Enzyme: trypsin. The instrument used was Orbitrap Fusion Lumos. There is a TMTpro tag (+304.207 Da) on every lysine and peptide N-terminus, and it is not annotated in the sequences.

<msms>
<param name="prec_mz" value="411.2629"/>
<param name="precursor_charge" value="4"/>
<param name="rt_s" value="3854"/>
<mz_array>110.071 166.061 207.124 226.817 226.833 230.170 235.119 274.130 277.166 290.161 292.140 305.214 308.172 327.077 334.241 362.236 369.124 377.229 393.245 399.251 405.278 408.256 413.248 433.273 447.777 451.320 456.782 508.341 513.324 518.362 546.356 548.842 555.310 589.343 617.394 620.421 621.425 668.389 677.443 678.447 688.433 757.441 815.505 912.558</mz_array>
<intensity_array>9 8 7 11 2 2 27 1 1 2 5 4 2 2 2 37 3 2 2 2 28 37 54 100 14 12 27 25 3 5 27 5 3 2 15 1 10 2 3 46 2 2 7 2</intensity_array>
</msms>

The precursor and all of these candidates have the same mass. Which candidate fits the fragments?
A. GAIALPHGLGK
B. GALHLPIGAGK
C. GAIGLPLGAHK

Choice A (GAIALPHGLGK). The counts of b and y ions that match are 14 for A, 6 for B and 5 for C.

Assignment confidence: 99%
Fragment ions:
451.320,y1+
508.341,y2+
621.425,y3+
678.447,y4+
815.505,y5+
408.256,y5++
912.558,y6+
456.782,y6++
513.324,y7++
548.842,y8++
362.236,b1+
433.273,b2+
546.356,b3+
617.394,b4+
334.241,a1+
405.278,a2+
518.362,a3+
207.124,int. PH-CO
235.119,int. PH
292.140,int. PHG
308.172,int. HGL
110.071,imm(H)
305.214,tag ion